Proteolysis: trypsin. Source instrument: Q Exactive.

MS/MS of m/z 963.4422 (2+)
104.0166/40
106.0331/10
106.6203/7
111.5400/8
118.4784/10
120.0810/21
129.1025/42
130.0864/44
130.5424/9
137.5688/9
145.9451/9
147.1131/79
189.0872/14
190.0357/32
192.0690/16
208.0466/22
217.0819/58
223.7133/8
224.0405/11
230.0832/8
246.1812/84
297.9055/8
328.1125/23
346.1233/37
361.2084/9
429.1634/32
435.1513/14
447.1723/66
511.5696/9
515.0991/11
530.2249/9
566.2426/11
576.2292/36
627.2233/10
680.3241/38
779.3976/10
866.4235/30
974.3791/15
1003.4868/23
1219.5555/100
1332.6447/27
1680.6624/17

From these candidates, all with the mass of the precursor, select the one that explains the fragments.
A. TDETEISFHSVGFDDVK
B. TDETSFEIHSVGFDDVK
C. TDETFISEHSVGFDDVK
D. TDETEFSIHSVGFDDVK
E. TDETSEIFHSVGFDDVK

C, which is TDETFISEHSVGFDDVK.

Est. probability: 0.99
Peaks accounted for: 147.11: y1, 246.18: y2, 361.21: y3, 680.32: y6, 779.40: y7, 866.42: y8, 1003.49: y9, 1219.56: y11, 1332.64: y12, 217.08: b2, 346.12: b3, 447.17: b4, 129.10: y1-H2O, 130.09: y1-NH3, 328.11: b3-H2O, 429.16: b4-H2O, 576.23: b5-H2O, 189.09: a2, 435.15: int GFDD, 120.08: F immonium